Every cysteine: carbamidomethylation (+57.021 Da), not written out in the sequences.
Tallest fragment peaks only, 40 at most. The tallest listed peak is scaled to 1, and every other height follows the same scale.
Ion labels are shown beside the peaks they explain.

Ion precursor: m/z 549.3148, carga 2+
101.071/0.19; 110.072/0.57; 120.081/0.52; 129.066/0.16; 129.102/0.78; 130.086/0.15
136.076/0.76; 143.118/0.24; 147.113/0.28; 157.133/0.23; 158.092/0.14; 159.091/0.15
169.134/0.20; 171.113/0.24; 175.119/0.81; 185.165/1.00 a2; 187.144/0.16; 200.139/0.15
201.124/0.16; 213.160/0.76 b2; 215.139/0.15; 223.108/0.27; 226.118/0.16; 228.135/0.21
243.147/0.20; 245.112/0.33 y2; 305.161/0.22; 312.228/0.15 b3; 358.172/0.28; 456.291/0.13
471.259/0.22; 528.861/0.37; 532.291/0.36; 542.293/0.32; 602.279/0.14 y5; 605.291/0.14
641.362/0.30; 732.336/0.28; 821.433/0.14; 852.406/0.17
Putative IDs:
  VIVAINKDPE	0.45
  something else	0.55
Precursor neutral mass: 1096.615 Da

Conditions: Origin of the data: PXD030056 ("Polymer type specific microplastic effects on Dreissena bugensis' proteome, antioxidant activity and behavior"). Taxon: Dreissena rostriformis bugensis. Digestion protease: trypsin. Data were collected on Q Exactive HF-X.